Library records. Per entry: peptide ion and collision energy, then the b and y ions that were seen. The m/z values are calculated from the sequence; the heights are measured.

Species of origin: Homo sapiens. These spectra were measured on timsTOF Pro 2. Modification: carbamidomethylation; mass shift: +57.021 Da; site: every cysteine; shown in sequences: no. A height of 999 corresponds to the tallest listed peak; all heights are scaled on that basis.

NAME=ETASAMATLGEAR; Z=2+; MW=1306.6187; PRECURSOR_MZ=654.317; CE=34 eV
Mass         intensity    assignment
246.156      373          y2
302.135      586          b3
432.220      999          y4
545.304      740          y5
646.352      890          y6
662.281      517          b7
717.389      522          y7
848.429      947          y8
919.467      804          y9
1006.499     574          y10

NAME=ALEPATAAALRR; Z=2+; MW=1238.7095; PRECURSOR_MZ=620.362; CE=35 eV
Mass         intensity    assignment
586.378      388          y5
657.415      379          y6
758.463      732          y7
829.500      620          y8
909.504      646          b10
926.553      999          y9
1055.596     844          y10

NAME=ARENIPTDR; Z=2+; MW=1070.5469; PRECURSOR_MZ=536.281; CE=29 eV
Mass         intensity    assignment
290.146      708          y2
471.231      614          b4
488.246      574          y4
584.315      999          b5
715.373      677          y6
844.416      582          y7
897.442      779          b8

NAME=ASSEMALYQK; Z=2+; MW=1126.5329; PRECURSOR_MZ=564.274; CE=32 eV
Mass         intensity    assignment
275.171      999          y2
375.151      325          b4
438.235      511          y3
506.192      380          b5
551.319      491          y4
577.229      535          b6
622.356      658          y5
753.396      571          y6
882.439      151          y7
969.471      741          y8
1056.503     559          y9

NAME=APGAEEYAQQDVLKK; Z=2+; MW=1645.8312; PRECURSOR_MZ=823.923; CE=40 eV
Mass         intensity    assignment
226.119      497          b3
388.292      999          y3
730.446      555          y6
858.504      783          y7
917.400      456          b9
929.541      461          y8
1259.554     625          b12
1350.690     409          y11
1372.638     245          b13
1478.749     491          y13